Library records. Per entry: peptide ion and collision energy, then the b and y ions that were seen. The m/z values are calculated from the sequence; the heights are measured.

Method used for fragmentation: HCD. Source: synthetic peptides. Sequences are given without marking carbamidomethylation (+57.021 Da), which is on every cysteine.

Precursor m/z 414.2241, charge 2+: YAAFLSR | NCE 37
175.12	48	y1
235.11	49	b2
262.15	23	y2
306.14	6	b3
375.24	35	y3
522.30	40	y4
593.34	100	y5
664.38	63	y6

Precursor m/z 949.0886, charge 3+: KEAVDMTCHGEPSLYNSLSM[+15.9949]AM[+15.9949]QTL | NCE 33
132.10	57	y1
233.15	81	y2
258.14	32	b2
329.18	19	b3
361.21	29	y3
428.25	14	b4
508.24	19	y4
536.73	12	b9 2+
543.28	34	b5
565.24	37	b10 2+
629.76	100	b11 2+
674.32	12	b6
678.29	23	b12 2+
721.81	33	b13 2+
775.37	14	b7
778.35	65	b14 2+
813.35	25	y7
859.88	65	b15 2+
916.90	56	b16 2+
935.40	10	b8
960.42	44	b17 2+
1016.96	24	b18 2+
1060.47	23	b19 2+
1072.46	21	b9
1129.48	13	b10
1133.99	16	b20 2+
1258.52	67	b11

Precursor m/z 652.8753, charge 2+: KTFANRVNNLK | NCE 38
147.11	69	y1
260.20	23	y2
857.50	25	y7
928.53	54	y8
931.51	15	b8
1045.55	35	b9
1075.60	98	y9
1176.65	100	y10

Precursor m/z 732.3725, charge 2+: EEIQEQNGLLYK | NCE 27
147.11	22	y1
259.09	79	b2
310.18	45	y2
372.18	15	b3
418.24	1	y7 2+
423.26	36	y3
500.24	6	b4
536.34	5	y4
546.79	17	y9 2+
593.37	22	y5
603.33	28	y10 2+
629.28	7	b5
707.41	39	y6
757.34	2	b6
835.47	43	y7
871.38	1	b7
928.40	2	b8
964.51	100	y8
1041.48	5	b9
1092.57	68	y9
1154.57	4	b10
1205.65	22	y10
1317.63	1	b11
1334.70	1	y11

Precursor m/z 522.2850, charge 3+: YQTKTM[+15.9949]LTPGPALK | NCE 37
147.11	15	y1
214.65	1	y4 2+
260.20	14	y2
291.68	12	y6 2+
292.13	20	b2
331.23	2	y3
342.21	1	y7 2+
385.18	2	b6 2+
393.18	2	b3
428.29	23	y4
441.72	1	b7 2+
485.31	21	y5
492.25	1	b8 2+
521.27	1	b4
522.79	1	y10 2+
540.77	1	b9 2+
582.36	100	y6
586.84	3	y11 2+
622.32	2	b5
637.36	6	y12 2+
683.41	13	y7
769.35	4	b6
796.49	5	y8
882.44	1	b7
943.53	2	y9
983.49	1	b8
1044.58	6	y10
1137.56	1	b10
1172.67	1	y11